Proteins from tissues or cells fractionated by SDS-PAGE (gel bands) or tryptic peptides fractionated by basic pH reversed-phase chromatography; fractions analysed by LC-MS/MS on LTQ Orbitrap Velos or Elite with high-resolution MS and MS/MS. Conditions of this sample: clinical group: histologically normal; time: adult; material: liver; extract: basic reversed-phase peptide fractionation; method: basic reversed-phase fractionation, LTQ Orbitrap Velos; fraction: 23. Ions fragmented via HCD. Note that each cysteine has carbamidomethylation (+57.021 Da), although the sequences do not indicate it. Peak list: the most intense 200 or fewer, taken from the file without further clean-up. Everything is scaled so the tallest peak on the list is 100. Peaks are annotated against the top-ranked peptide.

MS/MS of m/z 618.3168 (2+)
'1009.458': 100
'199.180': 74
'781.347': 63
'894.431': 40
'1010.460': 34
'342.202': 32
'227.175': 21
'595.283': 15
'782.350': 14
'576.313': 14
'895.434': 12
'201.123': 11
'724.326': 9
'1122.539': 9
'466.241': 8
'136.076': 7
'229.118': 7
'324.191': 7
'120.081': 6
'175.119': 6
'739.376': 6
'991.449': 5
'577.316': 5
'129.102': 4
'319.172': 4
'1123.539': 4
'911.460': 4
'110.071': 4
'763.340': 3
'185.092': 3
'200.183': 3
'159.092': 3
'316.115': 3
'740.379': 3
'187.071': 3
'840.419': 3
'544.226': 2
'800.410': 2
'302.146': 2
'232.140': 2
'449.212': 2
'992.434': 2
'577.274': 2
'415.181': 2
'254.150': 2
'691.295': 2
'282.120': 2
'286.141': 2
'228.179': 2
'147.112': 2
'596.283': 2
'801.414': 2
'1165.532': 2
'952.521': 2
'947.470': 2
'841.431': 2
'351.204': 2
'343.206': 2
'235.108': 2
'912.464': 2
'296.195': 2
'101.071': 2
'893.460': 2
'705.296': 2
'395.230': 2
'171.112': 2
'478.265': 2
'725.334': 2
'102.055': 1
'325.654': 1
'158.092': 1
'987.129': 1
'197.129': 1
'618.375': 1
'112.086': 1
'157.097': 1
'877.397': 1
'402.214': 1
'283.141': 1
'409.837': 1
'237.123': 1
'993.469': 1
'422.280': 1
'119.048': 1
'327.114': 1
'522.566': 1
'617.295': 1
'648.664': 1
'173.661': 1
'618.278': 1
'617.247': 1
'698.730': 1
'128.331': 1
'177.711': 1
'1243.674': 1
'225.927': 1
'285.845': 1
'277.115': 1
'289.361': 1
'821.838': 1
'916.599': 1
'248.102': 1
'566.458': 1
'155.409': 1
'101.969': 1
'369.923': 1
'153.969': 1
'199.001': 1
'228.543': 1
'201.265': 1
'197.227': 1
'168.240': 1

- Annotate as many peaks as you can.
  E immonium = 102.055, R-NH3 immonium = 112.086, F immonium = 120.081, y1-NH3+ = 158.092, int. LG = 171.112, y1+ = 175.119, int. GE = 187.071, a2+ = 199.180, a2+ M+1 = 200.183, int. ID-CO = 201.123, b2+ = 227.175, b2+ M+1 = 228.179, int. ID = 229.118, y2+ = 232.140, int. FS = 235.108, int. DLG = 286.141, y3-NH3+ = 302.146, int. GEE = 316.115, y3+ = 319.172, b3-H2O+ = 324.191, b3+ = 342.202, b3+ M+1 = 343.206, int. DLGE = 415.181, y4-NH3+ = 449.212, y4+ = 466.241, y5-H2O+ = 577.274, y5+ = 595.283, y5+ M+1 = 596.283, y6+ = 724.326, y6+ M+1 = 725.334, y7-H2O+ = 763.340, y7+ = 781.347, y7+ M+1 = 782.350, y8-NH3+ = 877.397, y8+ = 894.431, y8+ M+1 = 895.434, y9-H2O+ = 991.449, y9-NH3+ = 992.434, y9+ = 1009.458, y9+ M+1 = 1010.460, y10+ = 1122.539, y10+ M+1 = 1123.539

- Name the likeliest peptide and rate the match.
  LIDLGEEFSGR (secure)